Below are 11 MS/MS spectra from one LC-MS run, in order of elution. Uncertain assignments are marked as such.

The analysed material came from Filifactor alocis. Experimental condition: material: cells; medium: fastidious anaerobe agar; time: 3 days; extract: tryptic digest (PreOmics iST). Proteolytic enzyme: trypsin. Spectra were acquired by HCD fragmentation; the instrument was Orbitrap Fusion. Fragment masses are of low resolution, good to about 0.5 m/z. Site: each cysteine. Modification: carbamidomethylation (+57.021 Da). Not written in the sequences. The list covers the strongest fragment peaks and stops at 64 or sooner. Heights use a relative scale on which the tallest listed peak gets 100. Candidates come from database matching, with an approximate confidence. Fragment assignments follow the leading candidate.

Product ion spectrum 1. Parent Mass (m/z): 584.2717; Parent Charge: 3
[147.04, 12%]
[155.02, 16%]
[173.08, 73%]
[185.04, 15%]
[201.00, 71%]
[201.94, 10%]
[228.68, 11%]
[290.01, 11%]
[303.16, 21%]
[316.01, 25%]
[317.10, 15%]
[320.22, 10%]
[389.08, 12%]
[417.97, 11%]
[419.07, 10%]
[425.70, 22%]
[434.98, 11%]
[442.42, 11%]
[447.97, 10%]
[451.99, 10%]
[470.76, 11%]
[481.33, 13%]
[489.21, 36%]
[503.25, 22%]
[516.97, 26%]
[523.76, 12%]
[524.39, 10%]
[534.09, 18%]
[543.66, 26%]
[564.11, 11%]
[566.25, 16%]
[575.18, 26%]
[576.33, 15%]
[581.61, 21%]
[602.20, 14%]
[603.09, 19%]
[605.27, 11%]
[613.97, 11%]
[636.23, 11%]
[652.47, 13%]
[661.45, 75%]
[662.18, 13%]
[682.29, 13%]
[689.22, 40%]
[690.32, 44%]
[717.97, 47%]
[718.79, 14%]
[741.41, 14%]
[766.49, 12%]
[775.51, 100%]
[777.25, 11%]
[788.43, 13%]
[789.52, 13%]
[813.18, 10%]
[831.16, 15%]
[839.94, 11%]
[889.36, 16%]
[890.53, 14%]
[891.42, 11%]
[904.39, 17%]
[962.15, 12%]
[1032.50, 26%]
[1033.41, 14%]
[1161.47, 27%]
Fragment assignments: 147.04 = y1 +K, 303.16 = y2 +R, 489.21 = y4 +AD, 602.20 = y5 +L, 689.22 = y6 +S, 788.43 = y7 +V, 1032.50 = y9 +ED, 516.97 = y9++, 1161.47 = y10 +E, 661.45 = y11++ +C, 717.97 = y12++ +I, 775.51 = y13++ +D, 839.94 = y14++ +E, 201.00 = b2 +AE, 316.01 = b3 +D, 575.18 = b10++, 173.08 = a2, 1033.41 = y9 iso1
Best match: AEDICEEDVSLADRK via the M+1 peak, probability 99%
Bond coverage: 12 of 14; Source protein: P-type Ca(2+) transporter (HMPREF0389_01266, D6GT28); Position in protein: 179-193; Measured neutral mass: 1749.793 Da (M+1 peak); Stretches of unproven order: E7-D8, A12-D13

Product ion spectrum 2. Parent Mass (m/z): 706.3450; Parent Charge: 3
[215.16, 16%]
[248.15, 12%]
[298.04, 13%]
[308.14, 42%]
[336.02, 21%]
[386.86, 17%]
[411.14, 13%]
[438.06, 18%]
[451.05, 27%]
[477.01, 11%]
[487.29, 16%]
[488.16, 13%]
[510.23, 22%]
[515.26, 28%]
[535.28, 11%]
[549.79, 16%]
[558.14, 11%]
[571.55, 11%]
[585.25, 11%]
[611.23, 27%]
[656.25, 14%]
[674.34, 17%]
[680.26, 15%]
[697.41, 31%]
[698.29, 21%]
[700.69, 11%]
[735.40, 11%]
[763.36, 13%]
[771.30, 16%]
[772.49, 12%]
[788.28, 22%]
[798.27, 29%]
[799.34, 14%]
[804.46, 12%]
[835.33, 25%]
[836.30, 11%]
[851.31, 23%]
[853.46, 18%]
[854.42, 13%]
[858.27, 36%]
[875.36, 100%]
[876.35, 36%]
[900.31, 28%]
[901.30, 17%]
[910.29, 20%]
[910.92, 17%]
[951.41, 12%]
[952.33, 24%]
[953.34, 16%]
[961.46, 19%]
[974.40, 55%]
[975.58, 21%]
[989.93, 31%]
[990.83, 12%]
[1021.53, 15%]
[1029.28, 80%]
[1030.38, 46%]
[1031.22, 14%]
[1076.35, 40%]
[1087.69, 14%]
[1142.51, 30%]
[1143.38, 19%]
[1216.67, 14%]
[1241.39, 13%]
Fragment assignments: 674.34 = y5, 788.28 = y6 +N, 875.36 = y7 +S, 974.40 = y8 +V, 1087.69 = y9 +L, 1216.67 = y10 +E, 853.46 = y14++, 910.29 = y15++ +I, 989.93 = y16++ +C, 298.04 = b2 +HC, 411.14 = b3 +I, 510.23 = b4 +V, 611.23 = b5 +T, 771.30 = b6 +C, 900.31 = b7 +E, 1029.28 = b8 +E, 515.26 = b8++, 1142.51 = b9 +L, 571.55 = b9++, 1241.39 = b10 +V, 851.31 = b14++, 876.35 = y7 iso1, 901.30 = b7 iso1, 975.58 = y8 iso1, 1030.38 = b8 iso1, 1143.38 = b9 iso1
Best match: HCIVTCEELVSNEEIRK via the M+1 peak, probability 99%
Bond coverage: 13 of 16; Source protein: Glutaconate CoA-transferase subunit A (gctA, D6GTN1); Position in protein: 207-223; Measured neutral mass: 2116.013 Da (M+1 peak); Stretches of unproven order: I15-K17

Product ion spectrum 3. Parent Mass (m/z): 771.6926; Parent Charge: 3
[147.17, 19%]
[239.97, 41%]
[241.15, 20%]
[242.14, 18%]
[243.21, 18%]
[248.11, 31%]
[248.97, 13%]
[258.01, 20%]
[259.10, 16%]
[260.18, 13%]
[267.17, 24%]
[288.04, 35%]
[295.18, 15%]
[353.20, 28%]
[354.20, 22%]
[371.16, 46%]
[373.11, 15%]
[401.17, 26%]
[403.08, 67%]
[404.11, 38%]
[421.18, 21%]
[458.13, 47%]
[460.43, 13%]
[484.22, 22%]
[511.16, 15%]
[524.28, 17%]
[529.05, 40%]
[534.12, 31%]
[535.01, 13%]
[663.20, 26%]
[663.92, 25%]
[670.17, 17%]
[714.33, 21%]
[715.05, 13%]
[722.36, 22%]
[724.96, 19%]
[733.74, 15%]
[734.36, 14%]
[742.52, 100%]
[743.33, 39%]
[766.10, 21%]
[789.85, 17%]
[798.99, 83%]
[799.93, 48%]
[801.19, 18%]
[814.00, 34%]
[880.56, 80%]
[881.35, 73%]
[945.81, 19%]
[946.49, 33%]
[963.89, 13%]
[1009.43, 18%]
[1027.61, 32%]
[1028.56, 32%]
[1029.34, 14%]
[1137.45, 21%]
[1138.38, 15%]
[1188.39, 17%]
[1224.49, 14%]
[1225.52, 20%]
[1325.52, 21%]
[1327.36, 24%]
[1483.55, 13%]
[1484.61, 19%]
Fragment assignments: 147.17 = y1 +K, 248.11 = y2 +T, 524.28 = y4 +FE, 1009.43 = y8, 1137.45 = y10 +GA, 1224.49 = y11 +S, 1325.52 = y12 +T, 663.20 = y12++, 714.33 = y13++ +T, 1483.55 = y14 +G, 742.52 = y14++, 798.99 = y15++ +L, 880.56 = y16++ +Y, 945.81 = y17++ +M, 1027.61 = y18++ +Y, 258.01 = b2 +EQ, 421.18 = b3 +Y, 789.85 = y15-H2O++, 534.12 = b4-H2O, 403.08 = b3-H2O or y11-H2O+++, 535.01 = b4-H2O iso1, 1138.38 = y10 iso1
Best match: EQYMYLGTTSGANENKFETK via the M+2 peak, probability 99%
Bond coverage: 13 of 19; Source protein: Flavin reductase-like protein (HMPREF0389_01506, D6GTR7); Position in protein: 88-107; Measured neutral mass: 2312.056 Da (M+2 peak); Stretches of unproven order: E1-Q2, G11-A12, N13-K16, F17-E18

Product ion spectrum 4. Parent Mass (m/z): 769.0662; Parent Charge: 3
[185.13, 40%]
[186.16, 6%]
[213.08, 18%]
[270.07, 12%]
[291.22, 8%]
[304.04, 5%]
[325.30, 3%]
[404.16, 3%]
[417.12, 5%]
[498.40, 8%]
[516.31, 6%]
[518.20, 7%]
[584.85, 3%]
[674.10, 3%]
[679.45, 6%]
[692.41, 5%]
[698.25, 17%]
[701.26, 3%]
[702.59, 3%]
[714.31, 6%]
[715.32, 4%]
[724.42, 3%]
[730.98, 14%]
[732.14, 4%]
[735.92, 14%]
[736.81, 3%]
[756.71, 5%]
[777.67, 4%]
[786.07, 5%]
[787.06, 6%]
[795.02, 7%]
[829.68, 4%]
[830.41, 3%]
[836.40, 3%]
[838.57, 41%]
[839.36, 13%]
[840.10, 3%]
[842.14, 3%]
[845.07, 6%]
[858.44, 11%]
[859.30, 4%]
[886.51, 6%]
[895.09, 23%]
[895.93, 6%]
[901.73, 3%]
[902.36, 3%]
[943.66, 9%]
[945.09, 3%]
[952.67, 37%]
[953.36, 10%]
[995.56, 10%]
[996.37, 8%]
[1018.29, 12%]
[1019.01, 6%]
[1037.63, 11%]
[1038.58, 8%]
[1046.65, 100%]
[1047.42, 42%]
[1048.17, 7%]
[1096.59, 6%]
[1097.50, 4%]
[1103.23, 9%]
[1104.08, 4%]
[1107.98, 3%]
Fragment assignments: 291.22 = y3 +SGK, 518.20 = y5 +NI, 714.31 = y7 +PV, 858.44 = y9 +GS, 995.56 = y10 +H, 1096.59 = y11 +T, 674.10 = y13++ +HL, 702.59 = y14++ +G, 730.98 = y15++ +G, 795.02 = y16++ +Q, 838.57 = y17++ +S, 895.09 = y18++ +L, 952.67 = y19++ +D, 1018.29 = y20++ +M, 1046.65 = y21++ +G, 1103.23 = y22++ +L, 735.92 = y22+++, 213.08 = b2 +VL, 270.07 = b3 +G, 516.31 = b5 +MD, 943.66 = y19-H2O++, 1037.63 = y21-H2O++, 185.13 = a2, 698.25 = b7-H2O or y21+++, 715.32 = y7 iso1, 859.30 = y9 iso1, 1097.50 = y11 iso1
Best match: VLGMDLSQGGHLTHGSPVNISGK via the M+1 peak, probability 99%
Bond coverage: 16 of 22; Source protein: Serine hydroxymethyltransferase (glyA, D6GS73); Position in protein: 108-130; Measured neutral mass: 2304.177 Da (M+1 peak); Stretches of unproven order: H11-L12, G15-S16, P17-V18, N19-I20, S21-K23

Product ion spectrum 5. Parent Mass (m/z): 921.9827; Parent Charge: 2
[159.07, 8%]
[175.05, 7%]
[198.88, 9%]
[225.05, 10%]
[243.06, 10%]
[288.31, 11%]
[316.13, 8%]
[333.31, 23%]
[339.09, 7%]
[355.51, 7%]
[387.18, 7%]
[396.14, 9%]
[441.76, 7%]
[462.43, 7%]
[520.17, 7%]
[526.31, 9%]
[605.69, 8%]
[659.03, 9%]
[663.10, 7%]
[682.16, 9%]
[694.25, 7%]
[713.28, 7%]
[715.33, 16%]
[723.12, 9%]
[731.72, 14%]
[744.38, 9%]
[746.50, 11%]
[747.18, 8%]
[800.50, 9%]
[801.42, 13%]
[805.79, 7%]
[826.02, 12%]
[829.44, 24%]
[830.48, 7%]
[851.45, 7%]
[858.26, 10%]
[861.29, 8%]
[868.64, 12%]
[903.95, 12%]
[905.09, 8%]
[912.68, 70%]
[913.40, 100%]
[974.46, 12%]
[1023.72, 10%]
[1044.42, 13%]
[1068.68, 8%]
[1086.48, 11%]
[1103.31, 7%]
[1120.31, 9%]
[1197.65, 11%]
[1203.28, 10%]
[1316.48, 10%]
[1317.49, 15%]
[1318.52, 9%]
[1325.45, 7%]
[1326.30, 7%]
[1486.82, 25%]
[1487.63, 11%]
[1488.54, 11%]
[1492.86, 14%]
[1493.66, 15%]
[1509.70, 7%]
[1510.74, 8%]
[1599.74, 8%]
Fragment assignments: 333.31 = y2 +WK, 462.43 = y3 +E, 861.29 = y6 +RNE, 974.46 = y7 +L, 1316.48 = y10 +NVE, 659.03 = y10++, 715.33 = y11++ +I, 1486.82 = y12 +G, 1599.74 = y13 +L, 800.50 = y13++, 243.06 = b2 +QN, 526.31 = b5 +LGI, 868.64 = b8 +NVE, 1509.70 = b13, 316.13 = y2-NH3, 225.05 = b2-H2O, 339.09 = b3-NH3, 396.14 = b4-NH3, 851.45 = b8-NH3, 1492.86 = b13-NH3, 912.68 = precursor-H2O++, 913.40 = precursor-NH3++, 159.07 = imm. W, 1487.63 = y12 iso1, 1493.66 = b13-NH3 iso1, 1510.74 = b13 iso1
Best match: QNLGINVELRNEEWK via the M+1 peak, probability 99%
Bond coverage: 8 of 14; Source protein: ABC transporter, substrate-binding protein, family 5 (HMPREF0389_00804, D6GQ29); Position in protein: 413-427; Measured neutral mass: 1841.951 Da (M+1 peak); Stretches of unproven order: Q1-N2, N6-E8, R10-E12, W14-K15

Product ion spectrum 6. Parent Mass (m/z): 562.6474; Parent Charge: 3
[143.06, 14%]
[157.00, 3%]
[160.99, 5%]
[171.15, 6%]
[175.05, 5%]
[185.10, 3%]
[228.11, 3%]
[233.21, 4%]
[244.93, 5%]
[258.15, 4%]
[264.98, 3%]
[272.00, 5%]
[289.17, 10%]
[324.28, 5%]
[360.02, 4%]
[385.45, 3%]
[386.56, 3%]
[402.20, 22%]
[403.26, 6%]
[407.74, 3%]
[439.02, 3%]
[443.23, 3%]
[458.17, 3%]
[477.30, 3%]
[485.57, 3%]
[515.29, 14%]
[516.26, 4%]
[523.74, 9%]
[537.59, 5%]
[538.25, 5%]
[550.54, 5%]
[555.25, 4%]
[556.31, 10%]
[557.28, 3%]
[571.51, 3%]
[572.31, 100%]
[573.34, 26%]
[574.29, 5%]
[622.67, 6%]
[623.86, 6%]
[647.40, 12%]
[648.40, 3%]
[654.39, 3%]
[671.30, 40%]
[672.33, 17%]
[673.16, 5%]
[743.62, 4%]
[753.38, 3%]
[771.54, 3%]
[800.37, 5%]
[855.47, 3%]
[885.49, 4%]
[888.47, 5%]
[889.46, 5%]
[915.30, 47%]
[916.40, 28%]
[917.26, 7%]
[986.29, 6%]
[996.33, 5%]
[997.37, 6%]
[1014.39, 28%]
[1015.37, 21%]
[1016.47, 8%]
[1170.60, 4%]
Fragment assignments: 175.05 = y1 +R, 289.17 = y2 +N, 402.20 = y3 +L, 515.29 = y4 +I, 258.15 = y4++, 572.31 = y5 +G, 885.49 = y8 +DVV, 228.11 = b2 +KV, 556.31 = b5 +NTI, 800.37 = b7 +DE, 915.30 = b8 +D, 458.17 = b8++, 1170.60 = b11 +VVG, 555.25 = y5-NH3, 753.38 = y7-NH3, 538.25 = b5-H2O, 671.30 = b6 or y6, 1014.39 = b9 or y9, 403.26 = y3 iso1, 516.26 = y4 iso1, 573.34 = y5 iso1, 916.40 = b8 iso1
Best match: KVNTIDEDVVGILNR via the M+1 peak, probability 99%
Bond coverage: 9 of 14; Source protein: Anaerobic ribonucleoside-triphosphate reductase (nrdD, D6GQE0); Position in protein: 95-109; Measured neutral mass: 1684.920 Da (M+1 peak); Stretches of unproven order: K1-V2, N3-I5, D6-E7

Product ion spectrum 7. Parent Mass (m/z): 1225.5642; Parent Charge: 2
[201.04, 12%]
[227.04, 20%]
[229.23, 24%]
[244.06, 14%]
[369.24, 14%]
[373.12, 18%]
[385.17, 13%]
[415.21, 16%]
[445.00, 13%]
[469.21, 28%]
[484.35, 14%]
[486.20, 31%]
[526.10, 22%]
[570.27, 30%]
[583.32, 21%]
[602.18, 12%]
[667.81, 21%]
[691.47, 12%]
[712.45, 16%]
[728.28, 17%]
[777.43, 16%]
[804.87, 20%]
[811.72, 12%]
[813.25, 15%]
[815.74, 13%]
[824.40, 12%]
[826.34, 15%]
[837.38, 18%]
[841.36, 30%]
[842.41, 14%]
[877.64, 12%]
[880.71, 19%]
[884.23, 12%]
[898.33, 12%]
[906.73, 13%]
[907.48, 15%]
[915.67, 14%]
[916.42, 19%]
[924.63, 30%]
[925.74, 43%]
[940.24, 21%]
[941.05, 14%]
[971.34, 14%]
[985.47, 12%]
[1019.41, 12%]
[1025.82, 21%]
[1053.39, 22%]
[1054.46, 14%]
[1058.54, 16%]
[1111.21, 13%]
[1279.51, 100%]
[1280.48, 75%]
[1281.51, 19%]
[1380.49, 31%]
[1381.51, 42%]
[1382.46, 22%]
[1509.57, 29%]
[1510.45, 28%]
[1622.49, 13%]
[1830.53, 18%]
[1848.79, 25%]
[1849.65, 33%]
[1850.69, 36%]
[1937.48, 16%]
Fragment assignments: 1053.39 = y9, 1279.51 = y11 +PE, 1380.49 = y12 +T, 1509.57 = y13 +E, 811.72 = y14++ +I, 1848.79 = y16 +PE, 1111.21 = y20++, 415.21 = b4, 940.24 = b9, 201.04 = a2, 486.20 = a5, 941.05 = b9 iso1, 1054.46 = y9 iso1, 1280.48 = y11 iso1, 1510.45 = y13 iso1, 1849.65 = y16 iso1
Best match: VEEGVSPEIETPEGVDNSFMQR via the M+1 peak, probability 70% or VEEGVSPEIETPEGVDN(deam)SFMQR, probability 15% or something else, probability 15%
The extra dalton could be deamidation or an isotope peak.
Measured neutral mass: 2449.114 Da (M+1 peak)

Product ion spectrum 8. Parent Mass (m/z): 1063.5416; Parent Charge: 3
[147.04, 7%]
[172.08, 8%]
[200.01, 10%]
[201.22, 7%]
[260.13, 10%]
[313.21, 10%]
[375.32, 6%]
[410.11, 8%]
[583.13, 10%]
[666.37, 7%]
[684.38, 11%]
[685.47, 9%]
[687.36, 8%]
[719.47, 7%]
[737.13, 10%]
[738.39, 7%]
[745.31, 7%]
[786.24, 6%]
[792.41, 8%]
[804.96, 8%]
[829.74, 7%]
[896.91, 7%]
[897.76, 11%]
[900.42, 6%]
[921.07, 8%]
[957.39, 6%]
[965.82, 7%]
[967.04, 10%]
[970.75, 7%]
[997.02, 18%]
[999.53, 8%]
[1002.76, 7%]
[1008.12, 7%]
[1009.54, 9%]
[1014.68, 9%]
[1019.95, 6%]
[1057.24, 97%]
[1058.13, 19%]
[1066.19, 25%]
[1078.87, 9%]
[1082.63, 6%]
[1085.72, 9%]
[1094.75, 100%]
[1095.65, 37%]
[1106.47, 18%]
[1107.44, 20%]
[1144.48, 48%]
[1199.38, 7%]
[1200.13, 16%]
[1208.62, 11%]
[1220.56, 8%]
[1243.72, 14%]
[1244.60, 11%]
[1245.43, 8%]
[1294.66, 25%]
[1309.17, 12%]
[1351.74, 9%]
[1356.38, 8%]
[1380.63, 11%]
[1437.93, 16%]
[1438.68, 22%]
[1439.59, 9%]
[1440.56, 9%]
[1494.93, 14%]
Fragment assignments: 147.04 = y1 +K, 260.13 = y2 +I, 375.32 = y3 +D, 738.39 = y6 +YAE, 1009.54 = y9 +AVT, 1106.47 = y10 +P, 896.91 = y16++, 1066.19 = y19++ +PQI, 1094.75 = y20++ +G, 1144.48 = y21++ +V, 1208.62 = y22++ +Q, 1243.72 = y23++ +A, 1294.66 = y24++ +T, 1351.74 = y25++ +D, 1380.63 = y26++ +G, 1437.93 = y27++ +D, 200.01 = b2 +QA, 313.21 = b3 +I, 900.42 = b9, 999.53 = b10 +V, 1085.72 = y20-H2O++, 410.11 = b4-H2O, 583.13 = b6-NH3, 172.08 = a2
Best match: QAIDGDTAQVGPQIGEHLHLPAVTYAEDIK via the M+2 peak, probability 90% or QAIDGDTAQVGPQ(deam)IGEHLHLPAVTYAEDIK via the M+1 peak, probability 5%
The extra dalton could be deamidation or an isotope peak.
Bond coverage: 17 of 29; Source protein: Electron transfer flavoprotein small subunit (HMPREF0389_00743, D6GPX0); Position in protein: 118-147; Measured neutral mass: 3187.603 Da (M+2 peak); Stretches of unproven order: Q1-A2, P12-I14, G15-L20, A22-T24, Y25-E27

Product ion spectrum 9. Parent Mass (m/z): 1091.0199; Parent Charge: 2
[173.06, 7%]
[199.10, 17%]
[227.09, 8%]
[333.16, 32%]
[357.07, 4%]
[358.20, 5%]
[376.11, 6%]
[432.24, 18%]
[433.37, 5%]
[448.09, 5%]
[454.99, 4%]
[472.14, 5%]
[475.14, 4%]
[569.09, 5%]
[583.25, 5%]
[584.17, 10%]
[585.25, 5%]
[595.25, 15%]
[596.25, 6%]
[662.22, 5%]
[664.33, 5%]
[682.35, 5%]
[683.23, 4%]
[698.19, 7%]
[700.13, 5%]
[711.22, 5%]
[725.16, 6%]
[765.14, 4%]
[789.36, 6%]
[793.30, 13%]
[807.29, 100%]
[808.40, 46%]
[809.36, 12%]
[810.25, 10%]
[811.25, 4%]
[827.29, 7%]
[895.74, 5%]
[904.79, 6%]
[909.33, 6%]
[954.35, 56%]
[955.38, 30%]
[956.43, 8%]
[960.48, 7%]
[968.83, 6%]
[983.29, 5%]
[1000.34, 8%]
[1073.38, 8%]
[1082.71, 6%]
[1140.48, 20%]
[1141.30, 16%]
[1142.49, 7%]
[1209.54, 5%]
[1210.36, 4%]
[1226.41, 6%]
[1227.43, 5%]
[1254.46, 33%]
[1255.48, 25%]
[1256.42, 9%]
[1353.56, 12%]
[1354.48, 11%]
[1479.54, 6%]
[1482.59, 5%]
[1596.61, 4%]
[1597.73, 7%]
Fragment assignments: 333.16 = y3 +GEK, 432.24 = y4 +V, 595.25 = y5 +Y, 807.29 = y7 +PD, 954.35 = y8 +F, 1140.48 = y9 +W, 1254.46 = y10 +N, 1353.56 = y11 +V, 1482.59 = y12 +E, 1596.61 = y13 +N, 227.09 = b2 +LI, 584.17 = b5 +ENN, 698.19 = b6 +N, 827.29 = b7 +E, 1226.41 = b10 +VNW, 789.36 = y7-H2O, 909.33 = b8-NH3, 1209.54 = b10-NH3, 199.10 = a2, 433.37 = y4 iso1, 585.25 = b5 iso1, 596.25 = y5 iso1, 808.40 = y7 iso1, 955.38 = y8 iso1, 1141.30 = y9 iso1, 1210.36 = b10-NH3 iso1, 1227.43 = b10 iso1, 1255.48 = y10 iso1, 1354.48 = y11 iso1
Best match: LIENNNEVNWFPDYVGEK via the M+1 peak, probability 99%
Bond coverage: 11 of 17; Source protein: Isoleucine--tRNA ligase (ileS, D6GTD4); Position in protein: 416-433; Measured neutral mass: 2180.025 Da (M+1 peak); Stretches of unproven order: E3-N5, P12-D13, G16-K18

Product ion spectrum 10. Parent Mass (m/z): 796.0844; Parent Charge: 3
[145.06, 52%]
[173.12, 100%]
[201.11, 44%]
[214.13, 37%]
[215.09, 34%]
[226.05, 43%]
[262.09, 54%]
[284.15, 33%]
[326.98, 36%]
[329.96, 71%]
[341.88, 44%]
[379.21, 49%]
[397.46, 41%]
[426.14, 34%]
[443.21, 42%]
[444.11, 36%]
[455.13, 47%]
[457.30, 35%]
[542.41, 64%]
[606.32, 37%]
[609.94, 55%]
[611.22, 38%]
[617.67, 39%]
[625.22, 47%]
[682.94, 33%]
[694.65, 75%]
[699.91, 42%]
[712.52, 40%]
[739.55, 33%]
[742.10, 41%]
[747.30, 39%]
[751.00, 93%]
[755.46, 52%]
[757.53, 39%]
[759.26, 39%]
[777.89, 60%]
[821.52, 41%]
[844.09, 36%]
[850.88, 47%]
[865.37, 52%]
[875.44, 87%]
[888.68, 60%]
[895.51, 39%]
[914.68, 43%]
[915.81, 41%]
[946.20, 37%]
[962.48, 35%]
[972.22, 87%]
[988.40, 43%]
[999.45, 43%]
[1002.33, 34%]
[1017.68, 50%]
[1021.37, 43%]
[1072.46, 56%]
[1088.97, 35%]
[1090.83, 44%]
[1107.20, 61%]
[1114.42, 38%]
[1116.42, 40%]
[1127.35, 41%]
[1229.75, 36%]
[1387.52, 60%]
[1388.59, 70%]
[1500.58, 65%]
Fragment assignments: 262.09 = y2 +DK, 625.22 = y5 +DTF, 875.44 = y7 +HI, 988.40 = y8 +L, 1116.42 = y9 +Q, 1229.75 = y10 +I, 1387.52 = y12 +SA, 694.65 = y12++, 1500.58 = y13 +I, 751.00 = y13++, 865.37 = y15++ +DI, 914.68 = y16++ +V, 972.22 = y17++ +D, 1021.37 = y18++ +V, 1107.20 = y20++ +GN, 173.12 = b2 +TA, 443.21 = b5 +GNV, 145.06 = a2
Best match: TAGNVDVDIISAIQLHIDTFDK via the M+1 peak, probability 99%
Bond coverage: 13 of 21; Source protein: Orotate phosphoribosyltransferase (pyrE, D6GQ11); Position in protein: 147-168; Measured neutral mass: 2385.231 Da (M+1 peak); Stretches of unproven order: T1-A2, G3-N4, D8-I9, S11-A12, H16-I17, D18-F20, D21-K22

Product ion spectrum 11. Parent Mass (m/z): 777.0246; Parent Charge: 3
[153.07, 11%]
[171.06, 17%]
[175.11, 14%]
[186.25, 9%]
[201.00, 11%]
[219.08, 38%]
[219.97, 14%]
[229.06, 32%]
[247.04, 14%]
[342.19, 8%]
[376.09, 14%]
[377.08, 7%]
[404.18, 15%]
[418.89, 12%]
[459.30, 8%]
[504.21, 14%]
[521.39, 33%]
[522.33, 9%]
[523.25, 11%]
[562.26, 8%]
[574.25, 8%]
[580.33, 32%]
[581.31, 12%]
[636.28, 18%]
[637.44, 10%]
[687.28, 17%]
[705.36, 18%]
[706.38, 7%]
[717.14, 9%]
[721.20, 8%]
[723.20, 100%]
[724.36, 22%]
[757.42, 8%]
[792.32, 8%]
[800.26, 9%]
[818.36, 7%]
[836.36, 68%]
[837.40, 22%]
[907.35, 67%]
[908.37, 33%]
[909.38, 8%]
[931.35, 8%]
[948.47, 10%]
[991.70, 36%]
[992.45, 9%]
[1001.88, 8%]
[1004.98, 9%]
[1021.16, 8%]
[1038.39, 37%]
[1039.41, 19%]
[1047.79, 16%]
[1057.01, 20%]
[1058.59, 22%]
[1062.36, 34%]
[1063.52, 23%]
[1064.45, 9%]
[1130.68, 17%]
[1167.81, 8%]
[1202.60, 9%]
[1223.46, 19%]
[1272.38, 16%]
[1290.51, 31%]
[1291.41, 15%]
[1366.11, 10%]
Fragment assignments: 175.11 = y1 +R, 521.39 = y4 +QFA, 636.28 = y5 +D, 723.20 = y6 +S, 836.36 = y7 +L, 418.89 = y7++, 907.35 = y8 +A, 1038.39 = y9 +M, 229.06 = b2 +ID, 342.19 = b3 +I, 1062.36 = b9, 580.33 = b10++ +P, 1290.51 = b11 +M, 376.09 = y3-NH3, 504.21 = y4-NH3, 687.28 = b6-H2O, 800.26 = b7-H2O, 201.00 = a2, 705.36 = b6 or y6-H2O, 522.33 = y4 iso1, 637.44 = y5 iso1, 724.36 = y6 iso1, 837.40 = y7 iso1, 908.37 = y8 iso1, 1039.41 = y9 iso1, 1063.52 = b9 iso1, 1291.41 = b11 iso1
Best match: IDIDM(ox)TIEDPMMALSDQFAR via the M+1 peak, probability 98%
Bond coverage: 11 of 19; Source protein: 2-hydroxyglutaryl-CoA dehydratase D-component (hgdB, D6GTN6); Position in protein: 272-291; Measured neutral mass: 2328.052 Da (M+1 peak); Stretches of unproven order: I1-D2, D4-D9, Q17-A19